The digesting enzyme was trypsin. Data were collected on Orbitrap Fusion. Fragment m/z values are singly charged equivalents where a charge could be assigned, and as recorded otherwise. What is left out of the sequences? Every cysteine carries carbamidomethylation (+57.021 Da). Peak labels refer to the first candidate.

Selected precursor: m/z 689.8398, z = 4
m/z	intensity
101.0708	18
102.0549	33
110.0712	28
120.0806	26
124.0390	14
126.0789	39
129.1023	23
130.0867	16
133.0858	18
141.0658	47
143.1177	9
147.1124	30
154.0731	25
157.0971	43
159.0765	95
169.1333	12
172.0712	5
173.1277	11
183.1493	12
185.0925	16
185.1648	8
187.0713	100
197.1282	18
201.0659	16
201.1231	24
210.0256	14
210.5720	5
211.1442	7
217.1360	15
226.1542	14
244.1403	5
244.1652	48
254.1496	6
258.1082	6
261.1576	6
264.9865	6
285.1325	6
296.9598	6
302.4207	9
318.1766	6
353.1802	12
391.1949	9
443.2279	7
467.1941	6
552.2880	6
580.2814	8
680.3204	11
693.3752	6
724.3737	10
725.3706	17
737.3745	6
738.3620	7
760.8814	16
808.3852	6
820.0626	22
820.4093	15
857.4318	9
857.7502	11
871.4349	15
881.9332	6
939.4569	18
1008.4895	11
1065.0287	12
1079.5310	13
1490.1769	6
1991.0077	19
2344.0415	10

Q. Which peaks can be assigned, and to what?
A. 147.1124 = y1+ +K; 244.1652 = y2+ +P; 724.3737 = y6+; 871.4349 = y7+ +F; 1008.4895 = y8+ +H; 1079.5310 = y9+ +A; 725.3706 = y12++ +EQI; 760.8814 = y13++ +A; 881.9332 = y15++ +EL; 939.4569 = y16++ +D; 1991.0077 = y17+ +I; 857.4318 = y22+++; 187.0713 = b2+ +GE; 129.1023 = y1-H2O+; 130.0867 = y1-NH3+; 226.1542 = y2-H2O+; 159.0765 = a2+; 173.1277 = int(LS-CO); 201.1231 = int(LS); 258.1082 = int(EQ); 285.1325 = int(HF); 101.0708 = Q immonium; 102.0549 = E immonium; 110.0712 = H immonium; 120.0806 = F immonium

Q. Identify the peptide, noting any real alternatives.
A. GELSNQHIDELAEQIAHFHQNTPK
Confidence in the match: 99%

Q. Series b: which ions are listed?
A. b2.

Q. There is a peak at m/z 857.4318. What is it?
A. The signal at m/z 857.4318 is annotated y22+++: the last 22 residues (LSNQHIDELAEQIAHFHQNTPK), charge 3+.

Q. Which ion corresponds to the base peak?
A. The annotation at m/z 187.0713 is b2+, which stands for the first 2 residues (GE), charge 1+.